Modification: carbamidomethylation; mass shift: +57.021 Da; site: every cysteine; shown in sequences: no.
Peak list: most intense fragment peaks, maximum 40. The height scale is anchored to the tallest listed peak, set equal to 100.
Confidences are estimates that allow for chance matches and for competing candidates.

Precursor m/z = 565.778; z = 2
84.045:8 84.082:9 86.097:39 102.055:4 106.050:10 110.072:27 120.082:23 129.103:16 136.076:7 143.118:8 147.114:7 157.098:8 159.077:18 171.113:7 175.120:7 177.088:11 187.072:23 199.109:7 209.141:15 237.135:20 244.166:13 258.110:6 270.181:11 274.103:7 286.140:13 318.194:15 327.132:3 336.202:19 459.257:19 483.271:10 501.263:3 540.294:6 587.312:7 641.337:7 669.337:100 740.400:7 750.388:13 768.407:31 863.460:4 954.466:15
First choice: HVVFGEVADAS
Estimated probability: 99%
Also possible: n/a
Molecular formula: C50H75N13O17
Calculated monoisotopic mass: 1129.5404 Da
Cleavage: one end was not made by the enzyme
Fragment annotation:
y1	106.050
y2	177.088
b2	237.135
b3	336.202
b4	483.271
b5	540.294
b6	669.337
b7	768.407
b9	954.466
y2-18	159.077
y3-18	274.103
b3-18	318.194
b7-18	750.388
a2	209.141
a6	641.337
int. VA-28	143.118
int. VA	171.113
int. GE	187.072
int. ADA	258.110
int. GEV	286.140
imm. E-18	84.045
imm. E	102.055
imm. H	110.072
imm. F	120.082

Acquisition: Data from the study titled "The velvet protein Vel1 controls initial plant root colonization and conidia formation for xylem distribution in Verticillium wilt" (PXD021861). Origin (species): Verticillium dahliae JR2. Sample conditions: strain: JR2; material: mycelium; medium: potato dextrose medium; time: 72 h growth; extract: GFP-Trap affinity pull-down. The proteins underwent trypsin digestion. Instrument | Q Exactive HF. The peak lists were processed by MaxQuant, which moves fragments of known charge to their 1+ m/z.